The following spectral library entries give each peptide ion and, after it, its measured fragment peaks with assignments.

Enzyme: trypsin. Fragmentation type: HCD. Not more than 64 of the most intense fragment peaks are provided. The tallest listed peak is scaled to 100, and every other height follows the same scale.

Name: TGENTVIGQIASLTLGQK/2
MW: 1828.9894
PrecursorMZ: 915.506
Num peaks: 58
129.1031 19 y1-H2O
136.0759 36
138.0549 14
147.1129 22 y1
159.0767 23 b2
159.0909 14
171.1136 13 IG internal
173.1290 12 TV-CO internal
175.1195 27
181.0961 8
185.1279 9 IA internal
187.0718 15 GE internal
187.1079 15
197.1291 12 LT-H2O internal
198.0875 11 NT-H2O internal
199.1819 10
201.1246 14 TV internal
213.1598 14 VI internal
215.1407 11 LT internal
216.0982 27 NT internal
221.1292 17
242.1496 14 QI internal
249.1600 13
288.1178 13 b3
299.1697 12 IGQ internal
301.1163 16 GEN internal
302.0997 51
315.1649 15 y3-NH3
327.1317 21
332.1940 31 y3
355.1992 20
401.1700 27
402.1645 32 b4
440.1773 15
445.2797 22 y4
485.1994 36 b5-H2O
503.2152 27 b5
511.2546 13
540.2430 16
546.3258 36 y5
576.3253 17
584.2688 41 b6-H2O
585.2563 23 b6-NH3
602.2801 18 b6
664.3728 22
675.7061 15
697.3524 22 b7-H2O
746.4409 20 y7
784.4642 17
817.4786 55 y8
930.5566 18 y9
1090.0040 19
1098.6166 20 y11-NH3
1115.6434 100 y11
1228.7134 81
1231.5929 21
1298.6659 18
1525.7019 18
Confidence: confident, 99%

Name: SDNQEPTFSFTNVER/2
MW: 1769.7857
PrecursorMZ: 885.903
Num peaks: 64
132.0769 3
133.0664 4
133.1779 2
157.0611 2
175.0715 2 a2
175.1192 5 y1
181.0970 1 PT-H2O internal
199.1083 2 PT internal
203.0665 6 b2
209.0557 2
221.1278 1
226.0825 4
230.0773 1 DN internal
241.0822 3
243.1092 10 NQ internal
258.1087 4 QE internal
299.0995 3 b3-H2O
304.1621 5 y2
316.1262 1
317.1092 7 b3
323.0988 1
334.1360 10
337.1139 2
338.0986 2
341.1102 2
355.1254 3
372.1521 4 NQE internal
383.1197 1
403.2295 2 y3
410.1314 5
425.1308 1
427.1581 1 b4-H2O
428.1422 5 b4-NH3
445.1683 12 b4
470.1531 1
476.1399 1
494.1520 2
498.1469 1
500.2484 1 y8²⁺
511.1773 1
512.1608 1
517.2744 4 y4
522.1483 4
529.1892 3
539.1712 3
540.1599 6
556.2002 3 b5-H2O
557.1851 9 b5-NH3
574.2109 11 b5
599.2987 3 y10²⁺
618.3220 6 y5
765.3885 6 y6
852.4223 17 y7
894.4345 1
999.4897 8 y8
1100.5399 5 y9
1153.5735 2
1179.5833 5 y10-H2O
1180.5728 5 y10-NH3
1197.5908 100 y10
1308.6207 2 y11-H2O
1326.6340 13 y11
1437.6786 1 y12-NH3
1455.6868 1
Confidence: confident, 99%

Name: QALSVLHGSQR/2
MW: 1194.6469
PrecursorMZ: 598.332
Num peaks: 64
84.0452 29 immonium Q-NH3
84.0814 40
86.0971 88 immonium L/I
87.0560 32
88.0398 16
94.5258 11
98.0241 15
101.0716 20 a1
104.0529 14
110.0718 100 immonium H
115.0504 14
129.1024 40
130.0865 32
132.0768 35
136.0759 87
147.1128 43
154.0980 17
155.0815 21
172.1078 42 a2
173.1287 13
175.1192 35 y1
182.0930 30 b2-H2O
187.1087 11 SV internal
200.1030 35 b2
223.1541 14 LH-CO internal
225.0987 24
226.0825 21
233.0915 12
234.1451 11
243.1090 17
248.1613 14
251.1500 38 LH internal
267.1148 13
285.0876 21
313.1859 22 b3
349.1898 11 y6²⁺
364.2357 11
365.1853 17
383.1965 15 b4-NH3
390.2082 12 y3
438.2286 12
447.2297 72 y4
464.2531 15
467.7177 11
490.2387 29
534.1990 10
547.8640 11
549.2465 21
584.2935 72 y5
589.3232 34 precursor-H2O²⁺
589.8237 43 precursor-NH3²⁺
627.2974 14
661.2977 12
697.3766 77 y6
796.4411 29 y7
824.3872 11
837.3160 10
878.4090 13
883.4748 62 y8
931.5529 12
934.4198 34
947.4854 20
948.4655 14
996.5549 36 y9
Confidence: confident, 99%

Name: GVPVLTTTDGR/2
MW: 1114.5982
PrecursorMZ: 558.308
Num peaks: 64
84.0452 3
84.0815 2
84.8221 5
86.0972 22 immonium L/I
102.0557 6
116.0710 3
120.0812 8
129.1025 32 a2
130.0867 2
136.0758 5
143.0823 4
147.1129 5
157.0977 6 b2
158.0925 2 y1-NH3
161.0925 11
169.1337 100 VP-CO internal
171.0769 7
175.1193 4 y1
185.1649 2 VL-CO internal
187.0718 2
189.0873 9 TD-CO internal
197.1288 80 VP internal
213.1604 2 VL internal
215.1379 2 LT internal
217.0824 2 TD internal
227.1759 2
232.1406 40 y2
233.1660 3
249.1605 5
254.1499 6 b3
256.0924 2 TDG-H2O internal
258.1449 2
270.1813 2
274.1036 2 TDG internal
276.1563 2
277.1553 2
298.1764 2
300.1185 3
310.2124 13 PVL internal
347.1929 4
367.2336 3
411.2612 3 PVLT internal
418.2287 5
438.3061 2 a5
448.2156 7 y4
466.3031 2 b5
471.2567 3 y9-H2O²⁺
480.2614 18 y9²⁺
531.3165 4
549.2643 19 y5
606.2841 3
632.2984 2 y6-H2O
644.3980 11
650.2000 2
650.3108 52 y6
743.4566 2
745.3872 6 y7-H2O
746.3782 3
763.3947 90 y7
800.4891 10
862.4635 20 y8
929.5309 6
959.5178 11 y9
1016.5621 2
Confidence: confident, 99%